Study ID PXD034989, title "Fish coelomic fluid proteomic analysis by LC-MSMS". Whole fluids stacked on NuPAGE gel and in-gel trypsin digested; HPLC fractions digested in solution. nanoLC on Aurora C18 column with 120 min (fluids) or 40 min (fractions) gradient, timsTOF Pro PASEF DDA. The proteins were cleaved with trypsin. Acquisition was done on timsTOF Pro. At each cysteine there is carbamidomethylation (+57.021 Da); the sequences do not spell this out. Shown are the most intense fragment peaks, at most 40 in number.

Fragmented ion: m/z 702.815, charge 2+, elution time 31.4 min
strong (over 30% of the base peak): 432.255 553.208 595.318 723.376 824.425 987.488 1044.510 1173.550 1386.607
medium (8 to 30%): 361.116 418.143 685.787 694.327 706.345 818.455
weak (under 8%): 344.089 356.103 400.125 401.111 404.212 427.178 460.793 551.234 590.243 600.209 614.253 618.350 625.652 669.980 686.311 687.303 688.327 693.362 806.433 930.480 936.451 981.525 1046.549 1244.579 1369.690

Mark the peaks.
y4 = 432.255; y5 +Y = 595.318; y6 +Q = 723.376; y7 +T = 824.425; y8 +Y = 987.488; y9 +G = 1044.510; y10 +E = 1173.550; y11 +A = 1244.579; b3 +CAE = 361.116; y6-NH3 = 706.345; b4-H2O = 400.125

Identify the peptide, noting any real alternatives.
  CAEGYTQYSGIR (prob. 99%)

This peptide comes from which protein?
Complement factor H (LOC106572353, A0A1S3MFD1, Salmo salar), residues 58 to 69 (not unique: other genes encoding it, 1).

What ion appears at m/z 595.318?
m/z 595.318 is assigned as y5, that is, the last 5 residues (YSGIR), charge 1+.

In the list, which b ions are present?
b3.